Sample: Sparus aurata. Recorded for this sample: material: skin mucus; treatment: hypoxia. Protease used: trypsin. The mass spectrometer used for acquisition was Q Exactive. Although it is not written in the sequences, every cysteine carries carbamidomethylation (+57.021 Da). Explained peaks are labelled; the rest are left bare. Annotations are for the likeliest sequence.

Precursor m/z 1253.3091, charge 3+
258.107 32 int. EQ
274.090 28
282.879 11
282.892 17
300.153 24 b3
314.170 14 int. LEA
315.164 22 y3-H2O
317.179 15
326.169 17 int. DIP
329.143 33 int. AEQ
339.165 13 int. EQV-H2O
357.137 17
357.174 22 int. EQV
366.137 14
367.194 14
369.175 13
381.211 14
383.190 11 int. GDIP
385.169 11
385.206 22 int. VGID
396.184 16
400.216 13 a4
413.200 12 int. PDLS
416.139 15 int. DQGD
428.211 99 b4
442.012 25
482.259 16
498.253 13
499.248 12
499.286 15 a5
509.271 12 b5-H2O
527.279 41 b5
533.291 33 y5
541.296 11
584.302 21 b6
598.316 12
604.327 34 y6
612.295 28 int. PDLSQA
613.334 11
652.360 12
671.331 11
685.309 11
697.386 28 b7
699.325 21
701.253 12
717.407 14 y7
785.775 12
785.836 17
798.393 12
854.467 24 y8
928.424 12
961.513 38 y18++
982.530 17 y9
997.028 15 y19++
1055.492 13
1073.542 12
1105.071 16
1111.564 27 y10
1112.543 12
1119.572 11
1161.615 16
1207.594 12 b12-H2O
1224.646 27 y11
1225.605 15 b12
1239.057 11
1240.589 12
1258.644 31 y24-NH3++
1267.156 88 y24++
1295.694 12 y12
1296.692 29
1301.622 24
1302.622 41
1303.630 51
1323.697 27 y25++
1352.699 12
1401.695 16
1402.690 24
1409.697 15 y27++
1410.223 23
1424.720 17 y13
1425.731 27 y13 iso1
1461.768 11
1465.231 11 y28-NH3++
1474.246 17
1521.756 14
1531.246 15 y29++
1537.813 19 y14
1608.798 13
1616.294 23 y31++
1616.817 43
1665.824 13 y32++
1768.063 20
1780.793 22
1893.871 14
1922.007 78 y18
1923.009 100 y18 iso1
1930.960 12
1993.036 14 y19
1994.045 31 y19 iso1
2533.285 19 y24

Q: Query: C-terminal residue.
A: Lysine, symbol K.

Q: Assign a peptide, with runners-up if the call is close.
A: VAEQVGIDQGDIPDLSQAPSSLLEALEQHLASLEGK
Certainty: confident
Competing matches: n/a

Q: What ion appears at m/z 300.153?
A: Ion: b3. m/z: 300.153. Corresponds to the first 3 residues (VAE), charge 1+.

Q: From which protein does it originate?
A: Phosphatidylinositol-binding clathrin assembly protein (si:ch211-200p22.4, A0A671W062), residues 253 to 288.

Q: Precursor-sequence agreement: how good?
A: The mass error is -0.1 ppm, as the calculated m/z is 1253.3092.